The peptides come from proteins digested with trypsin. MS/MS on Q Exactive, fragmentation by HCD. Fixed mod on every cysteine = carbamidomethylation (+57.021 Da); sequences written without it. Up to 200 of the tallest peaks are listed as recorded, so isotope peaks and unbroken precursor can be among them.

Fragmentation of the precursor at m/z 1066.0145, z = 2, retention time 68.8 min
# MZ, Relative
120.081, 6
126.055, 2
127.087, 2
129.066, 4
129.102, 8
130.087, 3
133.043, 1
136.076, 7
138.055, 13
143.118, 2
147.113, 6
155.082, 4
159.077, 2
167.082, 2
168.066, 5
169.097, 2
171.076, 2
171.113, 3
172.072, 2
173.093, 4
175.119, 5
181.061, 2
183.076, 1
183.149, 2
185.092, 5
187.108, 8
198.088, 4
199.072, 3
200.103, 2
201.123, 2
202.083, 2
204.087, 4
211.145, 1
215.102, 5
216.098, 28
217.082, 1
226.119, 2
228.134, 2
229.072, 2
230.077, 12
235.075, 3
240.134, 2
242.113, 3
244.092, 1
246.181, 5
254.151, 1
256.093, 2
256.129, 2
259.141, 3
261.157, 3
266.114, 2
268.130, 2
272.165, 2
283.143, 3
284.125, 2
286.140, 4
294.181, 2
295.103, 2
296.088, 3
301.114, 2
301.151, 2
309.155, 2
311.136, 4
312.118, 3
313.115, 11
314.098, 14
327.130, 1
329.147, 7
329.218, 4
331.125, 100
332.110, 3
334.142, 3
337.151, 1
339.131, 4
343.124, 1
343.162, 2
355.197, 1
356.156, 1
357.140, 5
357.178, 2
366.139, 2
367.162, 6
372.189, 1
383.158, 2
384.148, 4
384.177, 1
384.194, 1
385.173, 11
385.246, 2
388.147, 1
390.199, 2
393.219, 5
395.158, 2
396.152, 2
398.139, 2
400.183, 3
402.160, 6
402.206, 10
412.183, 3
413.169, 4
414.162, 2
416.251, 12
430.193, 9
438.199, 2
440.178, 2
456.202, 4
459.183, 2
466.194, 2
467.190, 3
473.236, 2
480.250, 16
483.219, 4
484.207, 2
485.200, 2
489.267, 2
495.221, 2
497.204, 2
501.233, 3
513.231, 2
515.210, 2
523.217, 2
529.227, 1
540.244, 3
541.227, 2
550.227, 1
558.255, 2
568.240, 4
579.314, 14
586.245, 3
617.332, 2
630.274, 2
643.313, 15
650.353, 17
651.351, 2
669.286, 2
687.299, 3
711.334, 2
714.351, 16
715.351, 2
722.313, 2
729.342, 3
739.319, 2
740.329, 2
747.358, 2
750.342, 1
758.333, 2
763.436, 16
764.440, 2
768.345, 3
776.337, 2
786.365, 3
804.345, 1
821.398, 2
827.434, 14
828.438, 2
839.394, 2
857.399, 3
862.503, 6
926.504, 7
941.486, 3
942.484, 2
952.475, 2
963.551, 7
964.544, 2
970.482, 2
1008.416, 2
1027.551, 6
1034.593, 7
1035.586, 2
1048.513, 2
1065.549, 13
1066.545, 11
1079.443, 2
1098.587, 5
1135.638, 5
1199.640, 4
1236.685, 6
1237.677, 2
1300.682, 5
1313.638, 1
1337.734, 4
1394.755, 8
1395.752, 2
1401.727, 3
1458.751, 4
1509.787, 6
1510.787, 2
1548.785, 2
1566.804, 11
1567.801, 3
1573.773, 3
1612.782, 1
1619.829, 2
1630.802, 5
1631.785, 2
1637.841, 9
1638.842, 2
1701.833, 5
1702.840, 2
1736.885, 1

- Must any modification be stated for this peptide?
  Yep: oxidation on M19.

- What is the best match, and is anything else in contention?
  #1 TNDVAGDGTTTATVLAYSM[+15.9949]VK - almost certain, 99%

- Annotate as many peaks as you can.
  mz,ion
129.066,int(AG)
129.102,y1-H2O
130.087,y1-NH3
136.076,Y immonium
143.118,int(VA-CO)
147.113,y1
155.082,int(TA-H2O)
159.077,int(GT)
171.113,int(VA)
173.093,int(TA)
187.108,int(DV-CO)
198.088,b2-H2O
199.072,b2-NH3
201.123,int(TV)
202.083,int(ND-CO)
215.102,int(DV)
216.098,b2
228.134,int(VAG)
230.077,int(ND)
235.075,int(SM[+15.9949])
244.092,int(AGD)
246.181,y2
286.140,int(DVA)
301.114,int(AGDG)
313.115,b3-H2O
314.098,b3-NH3
329.147,int(NDV)
329.218,y3-CH4SO
331.125,b3
334.142,int(SM[+15.9949]V)
343.162,int(DVAG)
385.246,int(ATVL)
393.219,y3
398.139,int(YSM[+15.9949])
400.183,int(NDVA)
412.183,b4-H2O
413.169,b4-NH3
416.251,y4-CH4SO
430.193,b4
473.236,a5
480.250,y4
483.219,b5-H2O
484.207,b5-NH3
497.204,int(YSM[+15.9949]V)
501.233,b5
540.244,b6-H2O
541.227,b6-NH3
558.255,b6
579.314,y5-CH4SO
643.313,y5
650.353,y6-CH4SO
651.351,y6-CH4SO isotope
714.351,y6
715.351,y6 isotope
763.436,y7-CH4SO
764.440,y7-CH4SO isotope
827.434,y7
828.438,y7 isotope
862.503,y8-CH4SO
926.504,y8
963.551,y9-CH4SO
1027.551,y9
1034.593,y10-CH4SO
1098.587,y10
1135.638,y11-CH4SO
1199.640,y11
1236.685,y12-CH4SO
1300.682,y12
1337.734,y13-CH4SO
1394.755,y14-CH4SO
1395.752,y14-CH4SO isotope
1401.727,y13
1458.751,y14
1509.787,y15-CH4SO
1510.787,y15-CH4SO isotope
1566.804,y16-CH4SO
1567.801,y16-CH4SO isotope
1573.773,y15
1612.782,y16-H2O
1630.802,y16
1637.841,y17-CH4SO
1638.842,y17-CH4SO isotope
1701.833,y17
1702.840,y17 isotope

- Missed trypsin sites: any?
  No, none.